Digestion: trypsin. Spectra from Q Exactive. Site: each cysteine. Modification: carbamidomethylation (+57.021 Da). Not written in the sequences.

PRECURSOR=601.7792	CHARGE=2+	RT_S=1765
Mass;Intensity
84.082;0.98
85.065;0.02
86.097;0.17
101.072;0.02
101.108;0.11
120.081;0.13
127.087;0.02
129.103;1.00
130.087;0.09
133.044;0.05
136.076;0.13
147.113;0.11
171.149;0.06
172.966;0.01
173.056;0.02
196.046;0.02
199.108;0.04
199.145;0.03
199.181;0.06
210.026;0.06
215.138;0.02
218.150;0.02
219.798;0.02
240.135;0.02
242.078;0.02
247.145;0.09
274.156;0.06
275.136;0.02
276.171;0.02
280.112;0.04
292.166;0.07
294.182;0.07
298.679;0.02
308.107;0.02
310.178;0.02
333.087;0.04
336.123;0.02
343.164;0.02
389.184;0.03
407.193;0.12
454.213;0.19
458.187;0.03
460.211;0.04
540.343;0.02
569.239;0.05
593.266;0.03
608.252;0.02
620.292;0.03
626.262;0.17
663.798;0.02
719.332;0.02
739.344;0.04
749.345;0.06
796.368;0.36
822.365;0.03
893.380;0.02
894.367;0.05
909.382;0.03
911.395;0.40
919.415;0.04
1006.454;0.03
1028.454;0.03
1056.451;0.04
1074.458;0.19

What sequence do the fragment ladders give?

Charge 2+ and m/z 601.7792 put the neutral mass of the precursor at 1201.544 Da.

We read the y series from the C-terminus, starting from water plus a proton (19.018):
y1 147.113: +128.095 = K
y2 294.182: +147.069 = F
y3 454.213: +160.031 = C(+57.02)
y4 569.239: +115.026 = D
y5 626.262: +57.023 = G
y6 739.344: +113.082 = L/I
y7 796.368: +57.024 = G
y8 911.395: +115.027 = tentatively D
y9 1074.458: +163.063 = Y
The whole peptide (MH+) lies 128.09 above the last y ion, matching K

b series read N-terminus first; origin at a proton (1.007):
b2 292.166: +291.159 = a gap consistent with K + Y
b3 407.193: +115.027 = tentatively D
b ion 749.345: +342.152 = a stretch that the mass alone does not identify
b ion 909.382: +160.037 = C(+57.02)
b ion 1056.451: +147.069 = F
Subtract the last b ion from the whole peptide (MH+, less water): 128.09 = K

What the steps support is KY(115.027 Da)GLGDCFK; they leave the rest open. L is written for L/I.

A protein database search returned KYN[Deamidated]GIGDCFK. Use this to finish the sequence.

115.027 Da is N[Deamidated], whose residues add up to 115.027.
Peptide mass: 1201.544 Da (calculated).

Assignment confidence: 99%
Fragment annotation: {"K-17 immonium": 84.082, "L/I immonium": 86.097, "a1": 101.108, "F immonium": 120.081, "y1-18": 129.103, "y1-17": 130.087, "C(cam) immonium": 133.044, "Y immonium": 136.076, "y1": 147.113, "int. N[Deamidated]G": 173.056, "b2-18": 274.156, "y2-18": 276.171, "int. CF-28": 280.112, "b2": 292.166, "y2": 294.182, "int. CF": 308.107, "int. GDC": 333.087, "int. N[Deamidated]GIG": 343.164, "b3-18": 389.184, "b3": 407.193, "y3": 454.213, "y4": 569.239, "precursor-17(2+)": 593.266, "y5-18": 608.252, "y5": 626.262, "y6": 739.344, "b7": 749.345, "y7": 796.368, "y8-18": 893.380, "y8-17": 894.367, "b8": 909.382, "y8": 911.395, "a9": 1028.454, "b9": 1056.451, "y9": 1074.458}